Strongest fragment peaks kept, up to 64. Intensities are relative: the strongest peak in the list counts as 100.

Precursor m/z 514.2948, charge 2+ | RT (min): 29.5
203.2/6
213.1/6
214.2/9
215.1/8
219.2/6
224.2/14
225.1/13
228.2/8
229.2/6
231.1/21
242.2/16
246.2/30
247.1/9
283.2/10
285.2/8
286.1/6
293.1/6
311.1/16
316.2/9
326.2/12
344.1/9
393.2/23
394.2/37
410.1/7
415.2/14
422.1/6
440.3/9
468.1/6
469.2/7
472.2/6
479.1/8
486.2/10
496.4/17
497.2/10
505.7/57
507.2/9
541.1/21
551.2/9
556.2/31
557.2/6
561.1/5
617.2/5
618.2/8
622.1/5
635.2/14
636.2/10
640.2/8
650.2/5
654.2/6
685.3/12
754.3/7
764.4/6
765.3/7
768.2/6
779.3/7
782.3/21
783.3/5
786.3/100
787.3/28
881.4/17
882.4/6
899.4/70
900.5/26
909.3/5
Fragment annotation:
214.2 → a2
224.2 → b2-H2O
242.2 → b2
246.2 → y2
326.2 → b3-NH3
393.2 → y3
394.2 → y6++
472.2 → b4
556.2 → y4
557.2 → y4 isotope
617.2 → b5-H2O
618.2 → b5-NH3
635.2 → b5
685.3 → y5
764.4 → b6-H2O
765.3 → b6-NH3
768.2 → y6-H2O
782.3 → b6
783.3 → b6 isotope
786.3 → y6
787.3 → y6 isotope
881.4 → b7
899.4 → y7
900.5 → y7 isotope
Leading candidate: KLTEYFVK 0.99
Molecular formula: C50H78N10O13 | Monoisotopic mass: 1026.5750 Da | Precursor error: +0.1 ppm | Protein match: Penicillin-binding protein 1A/1B (ponA, P39793) | Protein positions: 680-687 | Observed mass: 1026.575 Da

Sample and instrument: Biological source: Bacillus subtilis subsp. subtilis NCIB 3610 = ATCC 6051 = DSM 10. Conditions of this sample: strain: NCIB 3610; material: pellicle biofilm cells; time: 28 h. Proteins were digested with trypsin. Frag. method: HCD. Fragment m/z values are accurate only to about 0.5.